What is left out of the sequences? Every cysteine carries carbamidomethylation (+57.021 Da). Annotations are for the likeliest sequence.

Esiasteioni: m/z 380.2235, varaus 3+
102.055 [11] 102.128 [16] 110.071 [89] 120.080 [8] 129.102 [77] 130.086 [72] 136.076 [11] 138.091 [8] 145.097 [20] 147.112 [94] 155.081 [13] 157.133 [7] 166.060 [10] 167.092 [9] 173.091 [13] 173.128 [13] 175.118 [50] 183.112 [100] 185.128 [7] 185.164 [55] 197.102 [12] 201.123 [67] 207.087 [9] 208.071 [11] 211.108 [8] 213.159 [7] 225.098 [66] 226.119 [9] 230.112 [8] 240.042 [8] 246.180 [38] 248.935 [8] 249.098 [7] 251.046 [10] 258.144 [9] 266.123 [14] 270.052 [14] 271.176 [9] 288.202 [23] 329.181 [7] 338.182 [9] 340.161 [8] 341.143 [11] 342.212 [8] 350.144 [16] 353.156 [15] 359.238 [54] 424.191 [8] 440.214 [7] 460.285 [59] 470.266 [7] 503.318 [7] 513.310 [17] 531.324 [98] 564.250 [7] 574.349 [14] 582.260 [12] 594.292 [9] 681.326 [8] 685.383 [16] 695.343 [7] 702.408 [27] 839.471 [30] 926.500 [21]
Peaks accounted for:
m/z 147.112: y1
m/z 246.180: y2
m/z 173.128: y3++
m/z 503.318: y5
m/z 574.349: y6
m/z 702.408: y7
m/z 839.471: y8
m/z 926.500: y9
m/z 213.159: b2
m/z 129.102: y1-H2O
m/z 130.086: y1-NH3
m/z 685.383: y7-NH3
m/z 185.164: a2
m/z 230.112: ASA internal
m/z 258.144: SAV internal
m/z 329.181: ASAV internal
m/z 338.182: LSH internal
m/z 353.156: SHQ internal
m/z 424.191: SHQA internal
m/z 110.071: immonium H
Proposed peptide: VLSHQASAVVK
Probability: 99%
Chemical formula: C50H87N15O15 | Share of listed intensity explained: 41% | Bonds covered: 8 of 10 | Residues the ladder does not order: V1-L2, S7-A8

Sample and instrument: The sample was taken from Saccharomycopsis capsularis. The sample: strain: CBS7262; material: cells; treatment: sporulation conditions; medium: YM agar; time: 24 days at 25°C. Proteins were proteolysed with trypsin. Data were collected on Q Exactive. Fragment peaks have been charge-reduced to 1+ wherever their charge could be determined.